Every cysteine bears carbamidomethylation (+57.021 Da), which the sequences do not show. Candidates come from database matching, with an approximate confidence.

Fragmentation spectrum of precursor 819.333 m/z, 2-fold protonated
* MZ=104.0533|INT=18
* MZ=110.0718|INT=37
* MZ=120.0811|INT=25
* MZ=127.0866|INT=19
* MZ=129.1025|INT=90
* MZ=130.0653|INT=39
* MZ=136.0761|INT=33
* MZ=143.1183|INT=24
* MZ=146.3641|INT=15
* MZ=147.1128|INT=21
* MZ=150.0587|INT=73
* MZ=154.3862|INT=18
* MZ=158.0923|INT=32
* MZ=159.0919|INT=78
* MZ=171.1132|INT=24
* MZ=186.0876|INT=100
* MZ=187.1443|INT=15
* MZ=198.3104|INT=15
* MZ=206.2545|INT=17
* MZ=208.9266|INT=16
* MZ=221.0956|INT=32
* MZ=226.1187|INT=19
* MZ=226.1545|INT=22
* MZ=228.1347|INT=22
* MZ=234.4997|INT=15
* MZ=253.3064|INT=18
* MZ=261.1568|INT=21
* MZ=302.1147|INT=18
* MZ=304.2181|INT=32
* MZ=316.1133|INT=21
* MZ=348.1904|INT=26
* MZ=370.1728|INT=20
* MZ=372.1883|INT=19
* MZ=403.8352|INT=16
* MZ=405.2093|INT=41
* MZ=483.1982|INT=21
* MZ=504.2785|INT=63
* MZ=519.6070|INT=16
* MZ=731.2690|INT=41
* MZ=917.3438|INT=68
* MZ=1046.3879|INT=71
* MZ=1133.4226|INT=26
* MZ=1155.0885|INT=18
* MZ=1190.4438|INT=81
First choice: KPDCDDWESGLNAM
Probability: 0.99
Modified residues: only the fixed ones
Molecular formula: C67H100N18O26S2
Matched intensity: 38%
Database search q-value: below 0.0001
Protein: Ferritin heavy chain (FTH1, P02794)
Species: Homo sapiens
Observed mass: 1636.651 Da
Specificity: one end was not made by the enzyme
Residues whose order the peaks leave open: K1-P2, D3-D6, L11-N12
Annotated peaks:
150.0587 y1
221.0956 y2
226.1545 b2
731.2690 b6
917.3438 b7
1046.3879 b8
1133.4226 b9
1190.4438 b10
483.1982 b4-H2O
372.1883 internal SGLN
104.0533 M immonium
159.0919 W immonium

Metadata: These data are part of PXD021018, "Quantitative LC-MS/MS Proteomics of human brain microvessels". Sample origin: Homo sapiens. The sample: material: brain microvessels; extract: tryptic peptides (FASP). Protein digestion was performed with trypsin. Data were collected with HCD fragmentation on Q Exactive HF.